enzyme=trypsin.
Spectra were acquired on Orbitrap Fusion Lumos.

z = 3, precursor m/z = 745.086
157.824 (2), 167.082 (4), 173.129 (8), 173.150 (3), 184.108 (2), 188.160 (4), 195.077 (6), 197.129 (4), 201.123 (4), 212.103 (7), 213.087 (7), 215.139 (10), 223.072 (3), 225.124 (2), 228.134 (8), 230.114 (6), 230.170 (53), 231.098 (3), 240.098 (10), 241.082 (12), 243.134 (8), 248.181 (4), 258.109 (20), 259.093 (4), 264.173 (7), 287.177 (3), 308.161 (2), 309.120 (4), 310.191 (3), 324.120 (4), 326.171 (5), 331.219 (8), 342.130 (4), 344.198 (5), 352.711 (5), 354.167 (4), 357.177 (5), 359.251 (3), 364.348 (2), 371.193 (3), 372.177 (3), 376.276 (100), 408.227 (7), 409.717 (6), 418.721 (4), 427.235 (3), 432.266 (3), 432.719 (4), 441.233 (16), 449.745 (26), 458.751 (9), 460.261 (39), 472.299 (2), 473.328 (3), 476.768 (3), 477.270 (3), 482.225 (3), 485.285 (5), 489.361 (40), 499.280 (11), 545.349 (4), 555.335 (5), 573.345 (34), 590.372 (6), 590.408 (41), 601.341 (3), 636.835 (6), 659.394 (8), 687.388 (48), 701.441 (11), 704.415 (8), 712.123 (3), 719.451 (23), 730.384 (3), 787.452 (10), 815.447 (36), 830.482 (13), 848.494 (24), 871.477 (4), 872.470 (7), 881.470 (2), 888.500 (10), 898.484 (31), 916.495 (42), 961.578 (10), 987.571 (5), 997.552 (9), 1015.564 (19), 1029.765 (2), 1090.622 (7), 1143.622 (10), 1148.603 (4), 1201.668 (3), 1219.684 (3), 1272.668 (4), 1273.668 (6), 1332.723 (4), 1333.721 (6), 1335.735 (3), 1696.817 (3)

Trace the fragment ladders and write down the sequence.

The neutral mass of the precursor (m/z 745.086, 3+) is 2232.236 Da.

The y series is read from the C-terminus and starts from water plus a proton (19.018):
y1 376.276: +357.258 = K(+229.16)
y2 489.361: +113.085 = L/I
y3 590.408: +101.047 = T
y4 719.451: +129.043 = E
y5 848.494: +129.043 = E
y6 961.578: +113.084 = L/I
y7 1090.622: +129.044 = E
MH+ exceeds the last y ion by 1142.62, corresponding to a gap (residues unknown)

b series, reading in from the N-terminus, initial value a proton (1.007):
b1 331.219: +330.212 = T with the terminal +229.16
b2 460.261: +129.042 = E
b3 573.345: +113.084 = L/I
b4 687.388: +114.043 = N
b5 815.447: +128.059 = Q
b6 916.495: +101.048 = T
b7 1015.564: +99.069 = V
b8 1143.622: +128.058 = Q
b9 1272.668: +129.046 = E

[TMT6plex]-TELNQTVQELEETLK[TMT6plex], calculated mass 2232.225 Da, is the peptide that was matched. Note that the steps do not separate L from I.

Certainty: high
Fragment ions:
- 173.13: internal TV-CO
- 197.13: internal TL-H2O
- 201.12: internal TV
- 212.10: internal QT-H2O
- 213.09: internal ET-H2O
- 215.14: internal TL
- 225.12: internal EL-H2O
- 228.13: internal LN
- 230.11: internal QT
- 230.17: tag ion
- 231.10: internal ET
- 240.10: internal QE-H2O
- 241.08: internal EE-H2O
- 243.13: internal EL
- 258.11: internal QE
- 259.09: internal EE
- 331.22: b_1
- 354.17: internal ELE-H2O
- 357.18: internal ELN
- 359.25: y_1-NH3
- 371.19: internal QEL
- 372.18: internal ELE
- 376.28: y_1
- 432.27: a_2
- 460.26: b_2
- 489.36: y_2
- 545.35: a_3
- 555.34: b_3-H2O
- 573.35: b_3
- 590.41: y_3
- 659.39: a_4
- 687.39: b_4
- 701.44: y_4-H2O
- 719.45: y_4
- 787.45: a_5
- 815.45: b_5
- 830.48: y_5-H2O
- 848.49: y_5
- 888.50: a_6
- 898.48: b_6-H2O
- 916.50: b_6
- 961.58: y_6
- 987.57: a_7
- 997.55: b_7-H2O
- 1015.56: b_7
- 1090.62: y_7
- 1143.62: b_8
- 1272.67: b_9
- 1273.67: b_9+i